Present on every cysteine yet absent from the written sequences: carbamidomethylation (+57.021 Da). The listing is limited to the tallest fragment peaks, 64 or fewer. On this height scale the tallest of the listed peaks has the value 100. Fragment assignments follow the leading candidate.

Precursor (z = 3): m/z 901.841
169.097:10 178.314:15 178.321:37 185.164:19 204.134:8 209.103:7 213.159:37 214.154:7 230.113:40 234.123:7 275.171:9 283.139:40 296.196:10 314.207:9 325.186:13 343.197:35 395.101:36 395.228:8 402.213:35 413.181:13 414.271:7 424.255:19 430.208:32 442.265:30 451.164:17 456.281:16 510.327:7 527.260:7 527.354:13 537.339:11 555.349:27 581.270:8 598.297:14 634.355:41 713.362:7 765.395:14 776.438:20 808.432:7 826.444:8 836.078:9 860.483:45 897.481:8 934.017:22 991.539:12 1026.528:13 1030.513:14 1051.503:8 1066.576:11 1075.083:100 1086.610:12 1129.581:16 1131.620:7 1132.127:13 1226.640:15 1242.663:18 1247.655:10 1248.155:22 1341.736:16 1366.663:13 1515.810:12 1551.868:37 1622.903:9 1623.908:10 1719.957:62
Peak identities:
395.228,y3 +FTK
634.355,y6 +PAA
765.395,y7 +M
1030.513,y9 +QH
1129.581,y10 +V
1242.663,y11 +L
1341.736,y12 +V
1551.868,y14 +PI
776.438,y14^2
1622.903,y15 +A
1719.957,y16 +P
860.483,y16^2
934.017,y17^2 +F
1075.083,y20^2 +PAN
1131.620,y21^2 +L
213.159,b2 +VL
314.207,b3 +T
442.265,b4 +Q
555.349,b5 +L
1066.576,y20-NH3^2
296.196,b3-H2O
424.255,b4-H2O
537.339,b5-H2O
185.164,a2
414.271,a4
527.354,a5
169.097,internal PA
230.113,internal TQ
283.139,internal PAN
325.186,internal LTQ-H2O
343.197,internal LTQ
430.208,internal PANF
456.281,internal LTQL
527.260,internal PANFP
598.297,internal PANFPA
1132.127,y21^2 isotope
1623.908,y15 isotope
Candidate peptides:
1. VLTQLPANFPAPIVLVQHMPAAFTK (50%)
2. VLTQLPANFPAPLVLVQHMPAAFTK (50%)
The sequence fits with Ile and with Leu.
Observed mass: 2702.501 Da

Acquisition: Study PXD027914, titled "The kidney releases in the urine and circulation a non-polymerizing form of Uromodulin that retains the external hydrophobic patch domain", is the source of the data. Conditions of this sample: organism: Homo sapiens; method: Orbitrap Fusion Lumos, trypsin digest, EThcD. Cleaved with trypsin. The technique used to fragment the peptides was HCD.